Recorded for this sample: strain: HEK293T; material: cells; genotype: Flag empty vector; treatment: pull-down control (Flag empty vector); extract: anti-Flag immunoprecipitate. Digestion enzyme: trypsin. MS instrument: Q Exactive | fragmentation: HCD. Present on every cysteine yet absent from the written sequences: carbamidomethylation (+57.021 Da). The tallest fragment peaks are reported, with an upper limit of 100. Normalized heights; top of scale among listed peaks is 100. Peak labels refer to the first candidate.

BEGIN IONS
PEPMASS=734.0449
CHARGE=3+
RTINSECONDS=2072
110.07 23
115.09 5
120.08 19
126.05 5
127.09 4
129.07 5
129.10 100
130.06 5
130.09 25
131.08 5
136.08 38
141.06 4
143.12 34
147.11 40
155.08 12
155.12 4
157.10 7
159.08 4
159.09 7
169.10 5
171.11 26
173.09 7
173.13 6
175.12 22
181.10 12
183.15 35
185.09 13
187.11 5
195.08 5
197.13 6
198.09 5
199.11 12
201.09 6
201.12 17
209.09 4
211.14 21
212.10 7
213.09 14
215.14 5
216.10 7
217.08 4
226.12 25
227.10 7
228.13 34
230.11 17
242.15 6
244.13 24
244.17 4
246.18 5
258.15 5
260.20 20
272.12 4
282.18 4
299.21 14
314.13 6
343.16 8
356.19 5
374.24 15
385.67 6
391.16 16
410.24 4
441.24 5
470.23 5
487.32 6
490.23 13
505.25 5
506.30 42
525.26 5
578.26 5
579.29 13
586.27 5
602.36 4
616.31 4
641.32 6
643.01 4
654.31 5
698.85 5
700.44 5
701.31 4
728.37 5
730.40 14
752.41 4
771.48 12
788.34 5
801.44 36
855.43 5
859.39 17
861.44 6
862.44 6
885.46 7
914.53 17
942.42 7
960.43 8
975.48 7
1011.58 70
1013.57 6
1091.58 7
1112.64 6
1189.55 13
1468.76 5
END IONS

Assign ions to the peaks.
m/z 147.11: y1 +K
m/z 260.20: y2 +I
m/z 374.24: y3 +N
m/z 487.32: y4 +I
m/z 244.17: y4^2
m/z 602.36: y5 +D
m/z 730.40: y6 +Q
m/z 801.44: y7 +A
m/z 914.53: y8 +L
m/z 1011.58: y9 +P
m/z 506.30: y9^2
m/z 1112.64: y10 +T
m/z 244.13: b2 +KD
m/z 470.23: b4 +PE
m/z 701.31: b7 +SSG
m/z 788.34: b8 +S
m/z 859.39: b9 +A
m/z 960.43: b10 +T
m/z 1189.55: b12 +QT
m/z 129.10: y1-H2O
m/z 130.09: y1-NH3
m/z 226.12: b2-H2O
m/z 227.10: b2-NH3
m/z 314.13: b6-NH3^2
m/z 385.67: b8-H2O^2
m/z 942.42: b10-H2O
m/z 586.27: b12-H2O^2
m/z 728.37: p-NH3^3
m/z 198.09: int(GSA-H2O)
m/z 216.10: int(GSA)
m/z 282.18: int(PLA)
m/z 343.16: int(DIN)
m/z 410.24: int(PLAQ)
m/z 525.26: int(PLAQD)

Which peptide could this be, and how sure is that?
KDPESSGSATQTPLAQDINIK
Posterior probability: 99%
Not ruled out: n/a